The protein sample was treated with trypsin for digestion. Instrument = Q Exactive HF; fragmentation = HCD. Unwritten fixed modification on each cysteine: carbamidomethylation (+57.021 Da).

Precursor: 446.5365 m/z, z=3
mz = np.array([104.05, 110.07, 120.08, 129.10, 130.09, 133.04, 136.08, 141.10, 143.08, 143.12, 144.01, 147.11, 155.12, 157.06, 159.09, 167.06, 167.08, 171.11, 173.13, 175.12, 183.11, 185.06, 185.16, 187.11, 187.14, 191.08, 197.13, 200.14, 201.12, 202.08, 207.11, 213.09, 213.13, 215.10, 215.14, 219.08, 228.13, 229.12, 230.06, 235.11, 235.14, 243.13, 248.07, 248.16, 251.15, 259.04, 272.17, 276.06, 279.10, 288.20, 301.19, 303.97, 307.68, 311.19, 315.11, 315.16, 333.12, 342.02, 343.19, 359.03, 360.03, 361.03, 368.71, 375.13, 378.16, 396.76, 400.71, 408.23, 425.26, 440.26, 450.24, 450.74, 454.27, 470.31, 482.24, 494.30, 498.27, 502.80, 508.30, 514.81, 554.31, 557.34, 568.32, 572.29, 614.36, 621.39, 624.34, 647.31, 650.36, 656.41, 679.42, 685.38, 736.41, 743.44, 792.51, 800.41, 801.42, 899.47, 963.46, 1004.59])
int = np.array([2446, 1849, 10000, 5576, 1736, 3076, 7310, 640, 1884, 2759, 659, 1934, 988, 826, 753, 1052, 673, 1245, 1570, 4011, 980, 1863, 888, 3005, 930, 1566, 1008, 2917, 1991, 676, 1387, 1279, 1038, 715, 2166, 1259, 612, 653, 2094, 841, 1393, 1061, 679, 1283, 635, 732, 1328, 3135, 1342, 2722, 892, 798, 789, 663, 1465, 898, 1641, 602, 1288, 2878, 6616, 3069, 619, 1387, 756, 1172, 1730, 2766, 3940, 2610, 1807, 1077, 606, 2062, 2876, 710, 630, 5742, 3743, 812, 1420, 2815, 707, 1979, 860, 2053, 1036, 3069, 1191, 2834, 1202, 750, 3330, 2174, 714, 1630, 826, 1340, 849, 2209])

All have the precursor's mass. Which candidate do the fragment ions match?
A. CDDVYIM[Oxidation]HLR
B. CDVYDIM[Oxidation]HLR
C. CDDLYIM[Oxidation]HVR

CDVYDIM[Oxidation]HLR, labeled B.

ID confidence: 99%
Fragment assignments:
imm(M)	104.05
imm(H)	110.07
a1	133.04
imm(Y)	136.08
y1	175.12
y3^2	213.13
a2	248.07
b2	276.06
y2	288.20
y5-CH4SO^2	311.19
y5^2	343.19
y6-CH4SO^2	368.71
b3	375.13
int(DVY)	378.16
y6^2	400.71
y3	425.26
y7-CH4SO^2	450.24
y7^2	482.24
y4-CH4SO	508.30
y4	572.29
y5-CH4SO	621.39
y5	685.38
y6-CH4SO	736.41
y6	800.41
y7-CH4SO	899.47
y7	963.46
Likely interfering peptide: FSVSPVVR (2+, m/z 445.76): b2 235.11, y4 470.31, y5 557.34, y6 656.41, y7 743.44